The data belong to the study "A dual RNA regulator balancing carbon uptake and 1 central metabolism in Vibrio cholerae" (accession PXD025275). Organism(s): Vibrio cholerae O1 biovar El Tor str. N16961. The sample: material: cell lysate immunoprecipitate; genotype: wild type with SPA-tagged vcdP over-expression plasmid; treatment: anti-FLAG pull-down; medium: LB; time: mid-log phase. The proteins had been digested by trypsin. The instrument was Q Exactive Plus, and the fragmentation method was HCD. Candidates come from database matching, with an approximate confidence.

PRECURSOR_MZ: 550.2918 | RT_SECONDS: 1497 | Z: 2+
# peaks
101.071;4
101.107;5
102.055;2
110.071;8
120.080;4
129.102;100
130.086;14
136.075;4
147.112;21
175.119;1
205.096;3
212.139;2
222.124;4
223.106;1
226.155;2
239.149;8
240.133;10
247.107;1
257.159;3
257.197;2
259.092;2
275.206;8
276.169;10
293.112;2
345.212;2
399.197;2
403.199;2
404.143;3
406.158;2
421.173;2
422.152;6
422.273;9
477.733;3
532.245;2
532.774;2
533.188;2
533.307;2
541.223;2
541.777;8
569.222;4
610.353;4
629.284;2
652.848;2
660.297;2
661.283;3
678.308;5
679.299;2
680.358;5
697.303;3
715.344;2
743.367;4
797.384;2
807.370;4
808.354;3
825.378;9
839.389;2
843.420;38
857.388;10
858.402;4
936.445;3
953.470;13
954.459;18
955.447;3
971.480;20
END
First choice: KQYEEFKK
Estimated probability: 99%
PTMs: none | Monoisotopic mass: 1098.5710 Da | Error: -1.7 ppm | Intensity explained: 84% | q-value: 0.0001 | Taxon: Vibrio cholerae | Measured neutral mass: 1098.569 Da
Ion assignments:
imm. Q: 101.071
a1: 101.107
imm. E: 102.055
imm. F: 120.080
y1-H2O: 129.102
y1-NH3: 130.086
imm. Y: 136.075
y1: 147.112
b2-H2O: 239.149
b2-NH3: 240.133
b2: 257.159
y2-H2O: 257.197
internal EE: 259.092
y2: 275.206
internal FK: 276.169
internal YE: 293.112
b3-NH3: 403.199
internal YEE-H2O: 404.143
internal EEF: 406.158
internal QYE: 421.173
internal YEE: 422.152
y3: 422.273
y7-NH3^2: 477.733
y4-H2O: 533.307
precursor-NH3^2: 541.777
internal YEEF: 569.222
b5-H2O: 660.297
b5-NH3: 661.283
b5: 678.308
y5: 680.358
a6: 797.384
b6-H2O: 807.370
b6-NH3: 808.354
b6: 825.378
y6: 843.420
b7-NH3: 936.445
b7: 953.470
y7-NH3: 954.459
y7: 971.480